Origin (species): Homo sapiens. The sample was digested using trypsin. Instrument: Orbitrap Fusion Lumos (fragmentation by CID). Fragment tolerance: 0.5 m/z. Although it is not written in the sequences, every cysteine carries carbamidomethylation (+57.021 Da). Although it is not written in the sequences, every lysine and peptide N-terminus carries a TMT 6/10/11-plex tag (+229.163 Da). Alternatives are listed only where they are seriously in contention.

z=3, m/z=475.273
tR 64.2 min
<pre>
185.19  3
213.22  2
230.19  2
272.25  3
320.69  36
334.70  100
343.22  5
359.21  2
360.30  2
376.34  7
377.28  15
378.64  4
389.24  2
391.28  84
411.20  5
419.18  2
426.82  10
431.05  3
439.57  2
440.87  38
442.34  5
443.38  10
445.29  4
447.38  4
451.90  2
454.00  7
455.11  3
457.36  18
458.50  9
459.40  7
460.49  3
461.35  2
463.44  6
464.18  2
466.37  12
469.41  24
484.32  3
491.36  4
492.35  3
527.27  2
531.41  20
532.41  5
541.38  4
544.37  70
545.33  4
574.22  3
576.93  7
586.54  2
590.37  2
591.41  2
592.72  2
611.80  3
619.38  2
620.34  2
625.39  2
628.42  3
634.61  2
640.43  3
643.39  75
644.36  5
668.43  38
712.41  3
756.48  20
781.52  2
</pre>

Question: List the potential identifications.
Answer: MLGHLVSNAPR - very high

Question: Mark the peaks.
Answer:
- y2, 272.25
- b4^2, 334.70
- y3, 343.22
- b5^2, 391.28
- b6^2, 440.87
- y8^2, 447.38
- y4, 457.36
- prec-18^3, 469.41
- b7^2, 484.32
- b3, 531.41
- b8^2, 541.38
- y5, 544.37
- y5 13C, 545.33
- b9^2, 576.93
- y6, 643.39
- y6 13C, 644.36
- b4, 668.43
- y7, 756.48
- b5, 781.52

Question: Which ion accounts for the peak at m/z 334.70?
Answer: The peak at m/z 334.70 comes from b4^2, that is, the first 4 residues (MLGH), charge 2+.

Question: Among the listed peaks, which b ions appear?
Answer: b3, b4, b5, b6, b7, b8 and b9.

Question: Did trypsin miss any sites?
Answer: None.

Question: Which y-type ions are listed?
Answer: y2, y3, y4, y5, y6, y7 and y8.